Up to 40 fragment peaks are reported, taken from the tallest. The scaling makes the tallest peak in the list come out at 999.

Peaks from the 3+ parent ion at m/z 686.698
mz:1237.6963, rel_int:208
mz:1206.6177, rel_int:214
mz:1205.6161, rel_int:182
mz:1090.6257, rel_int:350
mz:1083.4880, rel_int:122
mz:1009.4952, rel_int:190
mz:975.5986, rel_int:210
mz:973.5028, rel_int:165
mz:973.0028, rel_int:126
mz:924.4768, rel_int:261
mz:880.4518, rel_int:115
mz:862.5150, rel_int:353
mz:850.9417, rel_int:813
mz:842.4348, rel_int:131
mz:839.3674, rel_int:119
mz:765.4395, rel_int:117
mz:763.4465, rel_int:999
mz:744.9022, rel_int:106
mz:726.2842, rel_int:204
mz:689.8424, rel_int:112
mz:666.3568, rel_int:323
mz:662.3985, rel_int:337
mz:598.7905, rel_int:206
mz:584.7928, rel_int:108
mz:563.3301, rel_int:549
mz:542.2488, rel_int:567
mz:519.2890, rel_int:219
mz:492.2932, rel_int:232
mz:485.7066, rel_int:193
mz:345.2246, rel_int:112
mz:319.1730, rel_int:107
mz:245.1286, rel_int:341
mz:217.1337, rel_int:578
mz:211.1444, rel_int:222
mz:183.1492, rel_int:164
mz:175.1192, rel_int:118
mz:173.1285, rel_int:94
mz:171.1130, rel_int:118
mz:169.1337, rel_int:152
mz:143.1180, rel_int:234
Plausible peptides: {"IPFPDNHFDLVTVAFGLR": "almost certain"}
Modified residues: none; Calculated monoisotopic mass: 2057.0734 Da; Matched intensity: 79%; Cleavages seen: 14 of 17; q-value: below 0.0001; Protein's organism: Cupriavidus necator; Measured neutral mass: 2057.072 Da
Explained peaks:
y(1) 175.1192
y(3) 345.2246
y(4) 492.2932
y(5) 563.3301
y(6) 662.3985
y(7) 763.4465
y(8) 862.5150
y(9) 975.5986
y(10) 1090.6257
y(11) 1237.6963
y(13)^2 744.9022
y(15)^2 850.9417
y(16)^2 924.4768
y(17)^2 973.0028
b(2) 211.1444
b(9) 1083.4880
b(9)^2 542.2488
b(10)^2 598.7905
y(15)-17^2 842.4348
b(12)-18^2 689.8424
a(2) 183.1492
VA-28 internal 143.1180
VA internal 171.1130
PF-28 internal 217.1337
PF internal 245.1286
PDNHFD internal 726.2842
y(17)^2 M+1 973.5028

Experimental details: The analysed material came from Cupriavidus necator H16. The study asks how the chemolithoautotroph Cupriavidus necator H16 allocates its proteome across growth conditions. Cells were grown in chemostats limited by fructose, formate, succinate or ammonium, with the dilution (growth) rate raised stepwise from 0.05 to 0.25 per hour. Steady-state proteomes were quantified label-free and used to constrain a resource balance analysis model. The protease here was trypsin. Run on Q Exactive HF, fragmented with HCD.